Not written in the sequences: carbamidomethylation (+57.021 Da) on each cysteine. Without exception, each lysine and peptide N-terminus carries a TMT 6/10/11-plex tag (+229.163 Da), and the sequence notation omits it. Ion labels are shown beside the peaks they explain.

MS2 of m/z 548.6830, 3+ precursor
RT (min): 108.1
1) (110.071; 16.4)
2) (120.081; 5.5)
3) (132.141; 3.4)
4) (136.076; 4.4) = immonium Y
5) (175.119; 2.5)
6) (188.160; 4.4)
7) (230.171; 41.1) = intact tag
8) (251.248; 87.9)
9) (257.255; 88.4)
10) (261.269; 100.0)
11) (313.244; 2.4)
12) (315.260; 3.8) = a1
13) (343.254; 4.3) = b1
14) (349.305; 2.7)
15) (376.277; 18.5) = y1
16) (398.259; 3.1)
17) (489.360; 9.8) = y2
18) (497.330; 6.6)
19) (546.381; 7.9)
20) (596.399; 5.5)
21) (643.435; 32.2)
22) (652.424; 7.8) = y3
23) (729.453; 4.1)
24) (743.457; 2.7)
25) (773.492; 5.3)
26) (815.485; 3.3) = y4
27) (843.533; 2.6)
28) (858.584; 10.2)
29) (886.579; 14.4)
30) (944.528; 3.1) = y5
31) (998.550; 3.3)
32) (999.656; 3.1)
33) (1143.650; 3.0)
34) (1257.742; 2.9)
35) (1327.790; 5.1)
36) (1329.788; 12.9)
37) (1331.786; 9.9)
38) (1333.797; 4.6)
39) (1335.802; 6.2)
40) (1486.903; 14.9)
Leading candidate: LKEYYLK
Probability correct: 0.90
Elemental formula: C71[13C]12H133N12[15N]3O18
Error: +0.3 ppm
Share of listed intensity explained: 17%
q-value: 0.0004
Residues whose order the peaks leave open: none
Looks chimeric with: EKGIIPGIK [z=3] - y3 546.38, y4 643.44, b3 773.49, b4 886.58, b5 999.66

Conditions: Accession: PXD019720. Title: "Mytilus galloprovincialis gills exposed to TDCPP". organism=Mytilus galloprovincialis. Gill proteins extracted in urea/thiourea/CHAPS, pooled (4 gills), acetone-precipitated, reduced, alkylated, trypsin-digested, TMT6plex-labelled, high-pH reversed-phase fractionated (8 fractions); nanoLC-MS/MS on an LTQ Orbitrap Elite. Sample details: run type: fraction series; material: gills; mixed conditions: control, solvent control (acetone) and TDCPP 10 µg/L at 7 and 28 days; extract: high pH reversed-phase peptide fraction; fraction: fraction 7. Proteolysis: trypsin. Instrument | LTQ Orbitrap Elite.